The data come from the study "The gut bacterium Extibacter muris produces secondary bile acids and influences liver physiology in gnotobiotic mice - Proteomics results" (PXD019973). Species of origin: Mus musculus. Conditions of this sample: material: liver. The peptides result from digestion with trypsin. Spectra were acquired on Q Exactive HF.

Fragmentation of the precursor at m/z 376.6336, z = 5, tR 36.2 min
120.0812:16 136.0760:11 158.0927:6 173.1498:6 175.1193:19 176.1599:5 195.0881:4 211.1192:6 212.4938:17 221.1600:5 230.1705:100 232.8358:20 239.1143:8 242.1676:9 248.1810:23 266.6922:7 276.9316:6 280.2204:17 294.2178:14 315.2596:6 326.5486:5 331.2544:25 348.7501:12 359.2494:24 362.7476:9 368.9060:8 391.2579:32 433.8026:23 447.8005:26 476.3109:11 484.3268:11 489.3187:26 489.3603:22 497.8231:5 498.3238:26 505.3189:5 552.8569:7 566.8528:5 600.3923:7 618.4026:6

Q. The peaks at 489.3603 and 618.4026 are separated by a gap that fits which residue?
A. The residue mass of glutamate (E) is 129.0426, which matches the gap of 129.0423.

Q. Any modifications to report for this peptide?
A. Yes. Mods: a TMT 6/10/11-plex tag on the N-terminus, a TMT 6/10/11-plex tag on K1 and a TMT 6/10/11-plex tag on K10.

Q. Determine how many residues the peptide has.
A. A total of 10 residues.

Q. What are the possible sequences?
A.
- [TMT6plex]-K[TMT6plex]HGLTHEELK[TMT6plex] (0.99)

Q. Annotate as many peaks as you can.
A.
m/z 230.1705: tag ion
m/z 242.1676: b2^3
m/z 294.2178: b1^2
m/z 359.2494: y1-NH3
m/z 362.7476: b2^2
m/z 391.2579: b3^2
m/z 447.8005: b4^2
m/z 489.3187: b5-H2O^2
m/z 489.3603: y2
m/z 498.3238: b5^2
m/z 566.8528: b6^2
m/z 600.3923: y3-H2O
m/z 618.4026: y3